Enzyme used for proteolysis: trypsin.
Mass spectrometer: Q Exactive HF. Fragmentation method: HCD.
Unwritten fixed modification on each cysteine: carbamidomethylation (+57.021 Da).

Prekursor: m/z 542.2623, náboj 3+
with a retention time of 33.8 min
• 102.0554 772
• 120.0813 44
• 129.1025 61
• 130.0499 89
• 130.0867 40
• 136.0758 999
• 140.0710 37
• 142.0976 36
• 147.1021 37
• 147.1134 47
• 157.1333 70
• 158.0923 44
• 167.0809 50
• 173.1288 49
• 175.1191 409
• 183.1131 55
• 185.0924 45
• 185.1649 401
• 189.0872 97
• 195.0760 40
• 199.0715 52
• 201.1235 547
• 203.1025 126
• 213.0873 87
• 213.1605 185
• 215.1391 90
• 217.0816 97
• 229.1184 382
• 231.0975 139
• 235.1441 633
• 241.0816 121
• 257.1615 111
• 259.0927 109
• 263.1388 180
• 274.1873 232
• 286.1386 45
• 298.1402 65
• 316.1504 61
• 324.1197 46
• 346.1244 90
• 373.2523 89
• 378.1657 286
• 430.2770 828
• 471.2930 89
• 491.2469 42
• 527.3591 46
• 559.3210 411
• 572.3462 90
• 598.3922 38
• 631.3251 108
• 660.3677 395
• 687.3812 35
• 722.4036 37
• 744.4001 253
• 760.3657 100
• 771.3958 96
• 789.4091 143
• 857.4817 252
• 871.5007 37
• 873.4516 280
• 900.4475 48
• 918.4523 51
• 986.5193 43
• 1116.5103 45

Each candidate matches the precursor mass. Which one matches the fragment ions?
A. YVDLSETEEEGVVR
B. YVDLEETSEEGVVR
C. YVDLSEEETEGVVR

YVDLSEEETEGVVR, choice C. Compare the matched b and y ions: 9 for A, 8 for B and 11 for C.

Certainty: 0.99
Peak identities:
- 102.0554: Imm-E
- 136.0758: Imm-Y
- 158.0923: y1-NH3
- 173.1288: internal-LS-CO
- 175.1191: y1
- 183.1131: internal-LS-H2O
- 189.0872: internal-SE-CO
- 199.0715: internal-SE-H2O
- 201.1235: internal-LS
- 203.1025: internal-ET-CO
- 213.0873: internal-ET-H2O
- 217.0816: internal-SE
- 229.1184: internal-DL
- 231.0975: internal-ET
- 235.1441: a2
- 241.0816: internal-EE-H2O
- 257.1615: y2-NH3
- 259.0927: internal-EE
- 263.1388: b2
- 274.1873: y2
- 286.1386: internal-EGV
- 298.1402: internal-DLS-H2O
- 316.1504: internal-DLS
- 346.1244: internal-SEE
- 373.2523: y3
- 378.1657: b3
- 430.2770: y4
- 491.2469: b4
- 559.3210: y5
- 660.3677: y6
- 771.3958: y7-H2O
- 789.4091: y7
- 900.4475: y8-H2O
- 918.4523: y8
- 1116.5103: y10-H2O